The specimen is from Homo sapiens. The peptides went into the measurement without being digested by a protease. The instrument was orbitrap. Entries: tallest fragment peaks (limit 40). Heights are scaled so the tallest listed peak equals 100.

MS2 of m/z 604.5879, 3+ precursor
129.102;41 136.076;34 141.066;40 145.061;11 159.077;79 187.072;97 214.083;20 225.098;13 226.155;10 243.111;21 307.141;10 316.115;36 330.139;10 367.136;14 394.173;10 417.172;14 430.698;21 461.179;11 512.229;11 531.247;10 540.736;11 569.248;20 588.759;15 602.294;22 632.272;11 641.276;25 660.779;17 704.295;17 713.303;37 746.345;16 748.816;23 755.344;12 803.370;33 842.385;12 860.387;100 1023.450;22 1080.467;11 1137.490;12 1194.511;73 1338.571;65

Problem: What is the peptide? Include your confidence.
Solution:
* GEEASGSGGGYGGGSGKSSHS (high, 99%)

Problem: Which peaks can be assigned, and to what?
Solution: y2 243.111, y3 330.139, y4 417.172, y6 602.294, y8 746.345, y9 803.370, y10 860.387, y10++ 430.698, y11 1023.450, y11++ 512.229, y12 1080.467, y12++ 540.736, y13 1137.490, y13++ 569.248, y14 1194.511, y15++ 641.276, y16 1338.571, y17++ 713.303, y18++ 748.816, b2 187.072, b3 316.115, y2-H2O 225.098, y10-H2O 842.385, y14-H2O++ 588.759, y15-H2O++ 632.272, y16-H2O++ 660.779, y17-H2O++ 704.295, a2 159.077, SG internal 145.061, Y immonium 136.076

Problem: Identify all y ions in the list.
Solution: y2, y3, y4, y6, y8, y9, y10, y11, y12, y13, y14, y15, y16, y17 and y18.

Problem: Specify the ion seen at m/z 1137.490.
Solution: m/z 1137.490 represents y13, namely the last 13 residues (GGYGGGSGKSSHS), charge 1+.

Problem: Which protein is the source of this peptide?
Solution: Keratin, type I cytoskeletal 9 (KRT9, P35527), residues 603 to 623.